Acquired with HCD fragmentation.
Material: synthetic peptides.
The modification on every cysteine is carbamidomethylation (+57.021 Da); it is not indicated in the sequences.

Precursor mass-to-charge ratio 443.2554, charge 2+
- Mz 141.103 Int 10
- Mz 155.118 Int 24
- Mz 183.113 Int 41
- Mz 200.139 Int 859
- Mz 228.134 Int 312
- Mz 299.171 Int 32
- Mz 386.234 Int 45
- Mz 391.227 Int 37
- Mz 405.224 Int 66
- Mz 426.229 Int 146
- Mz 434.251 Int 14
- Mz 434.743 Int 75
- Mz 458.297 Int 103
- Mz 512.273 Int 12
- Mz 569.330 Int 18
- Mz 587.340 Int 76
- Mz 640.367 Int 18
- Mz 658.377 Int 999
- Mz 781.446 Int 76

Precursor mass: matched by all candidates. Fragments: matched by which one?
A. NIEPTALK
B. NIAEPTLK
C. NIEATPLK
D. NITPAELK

It is B, NIAEPTLK.

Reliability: 99%
Fragment matches:
200.139,a2
228.134,b2
299.171,b3
386.234,y7(2+)
434.251,precursor-H2O(2+)
434.743,precursor-NH3(2+)
458.297,y4
569.330,y5-H2O
587.340,y5
640.367,y6-H2O
658.377,y6